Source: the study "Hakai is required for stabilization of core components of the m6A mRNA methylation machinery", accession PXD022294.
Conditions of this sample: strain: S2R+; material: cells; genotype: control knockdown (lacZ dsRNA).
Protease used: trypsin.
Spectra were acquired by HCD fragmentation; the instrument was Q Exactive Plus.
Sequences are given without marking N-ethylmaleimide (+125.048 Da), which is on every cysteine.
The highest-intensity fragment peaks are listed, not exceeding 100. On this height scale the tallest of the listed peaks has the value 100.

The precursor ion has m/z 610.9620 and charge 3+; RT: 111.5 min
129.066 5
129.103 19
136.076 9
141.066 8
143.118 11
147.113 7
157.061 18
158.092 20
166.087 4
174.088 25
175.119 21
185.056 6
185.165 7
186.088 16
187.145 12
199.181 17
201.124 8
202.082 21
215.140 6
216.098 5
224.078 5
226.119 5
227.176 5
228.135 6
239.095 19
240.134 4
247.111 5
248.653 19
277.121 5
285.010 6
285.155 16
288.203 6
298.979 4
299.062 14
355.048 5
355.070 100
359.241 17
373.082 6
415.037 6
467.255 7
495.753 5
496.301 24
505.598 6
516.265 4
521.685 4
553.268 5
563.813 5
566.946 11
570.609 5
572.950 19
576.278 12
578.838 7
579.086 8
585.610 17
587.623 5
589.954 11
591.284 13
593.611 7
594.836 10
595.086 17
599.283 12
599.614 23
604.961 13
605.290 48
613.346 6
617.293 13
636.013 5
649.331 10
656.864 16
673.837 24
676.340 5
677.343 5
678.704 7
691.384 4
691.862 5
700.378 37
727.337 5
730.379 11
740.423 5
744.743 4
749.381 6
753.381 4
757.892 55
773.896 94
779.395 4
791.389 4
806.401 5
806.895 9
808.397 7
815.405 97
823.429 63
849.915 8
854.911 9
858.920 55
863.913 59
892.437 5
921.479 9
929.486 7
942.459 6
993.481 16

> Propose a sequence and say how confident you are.
NSDDSSVRETMLHALR, 99%

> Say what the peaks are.
158.092 (y1-NH3), 174.088 (a2), 175.119 (y1), 185.056 (b2-NH3), 202.082 (b2), 248.653 (y4²⁺), 288.203 (y2), 359.241 (y3), 496.301 (y4), 505.598 (y13³⁺), 563.813 (y9²⁺), 572.950 (y15³⁺), 604.961 (prec-H2O³⁺), 605.290 (prec-NH3³⁺), 613.346 (y10²⁺), 656.864 (y11²⁺), 691.862 (y12-NH3²⁺), 700.378 (y12²⁺), 740.423 (y6), 749.381 (y13-NH3²⁺), 757.892 (y13²⁺), 806.401 (y14-H2O²⁺), 806.895 (y14-NH3²⁺), 815.405 (y14²⁺), 849.915 (y15-H2O²⁺), 858.920 (y15²⁺)